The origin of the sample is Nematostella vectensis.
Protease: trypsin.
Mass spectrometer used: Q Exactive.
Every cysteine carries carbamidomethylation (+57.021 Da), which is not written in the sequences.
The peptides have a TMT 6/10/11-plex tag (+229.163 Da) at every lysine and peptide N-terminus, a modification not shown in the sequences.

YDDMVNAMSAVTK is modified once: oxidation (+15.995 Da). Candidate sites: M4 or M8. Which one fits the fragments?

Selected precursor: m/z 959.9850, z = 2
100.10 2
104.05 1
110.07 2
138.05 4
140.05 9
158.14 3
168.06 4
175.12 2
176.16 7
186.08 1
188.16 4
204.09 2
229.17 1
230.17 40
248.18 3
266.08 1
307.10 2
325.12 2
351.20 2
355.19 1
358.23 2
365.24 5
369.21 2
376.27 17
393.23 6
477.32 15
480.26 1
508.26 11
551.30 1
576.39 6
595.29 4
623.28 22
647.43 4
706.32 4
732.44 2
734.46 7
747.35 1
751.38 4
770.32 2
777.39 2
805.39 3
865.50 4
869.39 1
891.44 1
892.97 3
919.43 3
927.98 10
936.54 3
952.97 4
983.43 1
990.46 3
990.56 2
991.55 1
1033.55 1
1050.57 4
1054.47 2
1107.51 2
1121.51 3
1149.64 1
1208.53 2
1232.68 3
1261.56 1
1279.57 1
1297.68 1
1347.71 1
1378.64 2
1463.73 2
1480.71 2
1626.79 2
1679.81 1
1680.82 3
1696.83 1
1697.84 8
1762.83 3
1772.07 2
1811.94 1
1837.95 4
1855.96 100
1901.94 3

The ion evidence from y6 at 865.50, y7 at 936.54 and y8 at 1050.57 matches a modified M4 and not a modification on M8. The site is M4, and the peptide is written YDDM(ox)VNAMSAVTK.

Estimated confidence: high
Peak identities: imm. M (104.05), intact tag (230.17), a1 (365.24), y1 (376.27), b1 (393.23), y2 (477.32), a2 (480.26), b2 (508.26), y3 (576.39), a3 (595.29), b3 (623.28), y4 (647.43), b4-CH4SO (706.32), y5 (734.46), b4 (770.32), b5-CH4SO (805.39), y6 (865.50), b5 (869.39), b6-CH4SO (919.43), precursor-CH4SO^2 (927.98), y7 (936.54), b6 (983.43), y8-NH3 (1033.55), y8 (1050.57), b7 (1054.47), b8-CH4SO (1121.51), y9 (1149.64), b9-CH4SO (1208.53), y10-CH4SO (1232.68), b10-CH4SO (1279.57), y11-CH4SO (1347.71), b11-CH4SO (1378.64)